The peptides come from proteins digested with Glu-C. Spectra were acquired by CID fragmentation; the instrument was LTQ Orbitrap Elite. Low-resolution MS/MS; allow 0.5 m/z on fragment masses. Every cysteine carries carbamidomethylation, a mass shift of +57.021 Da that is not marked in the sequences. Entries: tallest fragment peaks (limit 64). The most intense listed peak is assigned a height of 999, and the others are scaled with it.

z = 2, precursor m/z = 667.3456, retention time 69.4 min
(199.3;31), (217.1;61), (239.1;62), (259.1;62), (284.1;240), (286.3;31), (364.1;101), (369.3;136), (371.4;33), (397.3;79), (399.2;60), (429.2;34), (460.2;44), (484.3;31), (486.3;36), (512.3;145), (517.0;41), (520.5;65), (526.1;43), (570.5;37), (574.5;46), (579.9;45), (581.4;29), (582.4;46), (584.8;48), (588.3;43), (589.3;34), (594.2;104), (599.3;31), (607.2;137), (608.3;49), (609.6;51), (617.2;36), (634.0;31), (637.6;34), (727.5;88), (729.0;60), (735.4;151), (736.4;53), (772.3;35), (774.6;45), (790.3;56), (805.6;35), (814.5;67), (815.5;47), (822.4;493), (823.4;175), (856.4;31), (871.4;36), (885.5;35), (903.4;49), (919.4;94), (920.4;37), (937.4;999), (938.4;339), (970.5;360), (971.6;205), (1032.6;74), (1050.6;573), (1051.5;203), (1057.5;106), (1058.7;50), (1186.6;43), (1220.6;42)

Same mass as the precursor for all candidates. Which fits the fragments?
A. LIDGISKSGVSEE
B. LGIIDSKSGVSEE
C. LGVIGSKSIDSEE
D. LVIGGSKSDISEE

Candidate B. Compare the matched b and y ions: 16 for A, 21 for B, 8 for C and 8 for D.

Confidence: 99%
Ions assigned:
y2-18 259.1
b3 284.1
y3 364.1
a4 369.3
b4 397.3
a5 484.3
b5 512.3
b6-18 581.4
b6 599.3
y6 607.2
y6 iso1 608.3
b7 727.5
y7 735.4
y7 iso1 736.4
b8 814.5
y8 822.4
y8 iso1 823.4
b9 871.4
y9-18 919.4
y9 937.4
y9 iso1 938.4
b10 970.5
b10 iso1 971.6
y10-18 1032.6
y10 1050.6
y10 iso1 1051.5
b11 1057.5
b11 iso1 1058.7
b12 1186.6
y12 1220.6